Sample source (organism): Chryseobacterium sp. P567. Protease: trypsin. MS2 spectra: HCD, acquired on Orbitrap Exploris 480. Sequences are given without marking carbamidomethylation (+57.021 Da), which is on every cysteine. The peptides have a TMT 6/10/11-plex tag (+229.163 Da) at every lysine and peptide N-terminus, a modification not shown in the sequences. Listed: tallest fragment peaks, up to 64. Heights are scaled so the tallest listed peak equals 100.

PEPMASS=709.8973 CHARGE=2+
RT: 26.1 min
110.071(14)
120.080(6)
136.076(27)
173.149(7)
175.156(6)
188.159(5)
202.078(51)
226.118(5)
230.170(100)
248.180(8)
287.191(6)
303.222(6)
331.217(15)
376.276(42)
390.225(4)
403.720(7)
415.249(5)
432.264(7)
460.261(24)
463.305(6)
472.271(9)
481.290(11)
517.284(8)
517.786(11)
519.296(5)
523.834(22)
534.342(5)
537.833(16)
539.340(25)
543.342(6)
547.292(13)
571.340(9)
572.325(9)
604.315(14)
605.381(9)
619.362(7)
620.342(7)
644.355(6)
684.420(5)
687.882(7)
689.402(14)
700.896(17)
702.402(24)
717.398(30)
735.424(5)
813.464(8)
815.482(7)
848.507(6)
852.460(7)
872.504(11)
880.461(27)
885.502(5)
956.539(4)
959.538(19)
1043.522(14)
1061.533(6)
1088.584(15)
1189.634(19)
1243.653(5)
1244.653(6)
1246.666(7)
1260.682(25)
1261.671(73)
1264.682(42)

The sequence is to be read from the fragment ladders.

Precursor neutral mass is 1417.780 Da (m/z 709.8973, charge state 2+).

y series, C-terminal end first, starting from the mass of water plus a proton (19.018):
y1 376.276: +357.258 = K(+229.16)
y2 539.340: +163.064 = Y
y3 702.402: +163.062 = Y
y4 815.482: +113.080 = L/I
y5 872.504: +57.022 = G
y6 959.538: +87.034 = S
y7 1088.584: +129.046 = E
Last y ion to whole peptide (MH+): 330.20 = T with the terminal +229.16

For the b series, read from the N-terminus and start from a proton (1.007):
b1 331.217: +330.210 = T with the terminal +229.16
b2 460.261: +129.044 = E
b3 547.292: +87.031 = S
b4 604.315: +57.023 = G
b5 717.398: +113.083 = L/I
b6 880.461: +163.063 = Y
b7 1043.522: +163.061 = Y
The last b ion falls 357.25 short of MH+ minus water, which corresponds to K(+229.16)

The peptide that matches is TESGLYYK, with a calculated mass of 1417.786 Da. The steps do not tell L from I, so the letters chosen there are not shown by the ladders.

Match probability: 0.99
Interpreted peaks: 136.076 Y immonium; 230.170 cleaved tag; 303.222 a1; 331.217 b1; 376.276 y1; 432.264 a2; 460.261 b2; 519.296 a3; 539.340 y2; 547.292 b3; 604.315 b4; 689.402 a5; 700.896 p-18^2+; 702.402 y3; 717.398 b5; 815.482 y4; 872.504 y5; 880.461 b6; 959.538 y6; 1043.522 b7; 1088.584 y7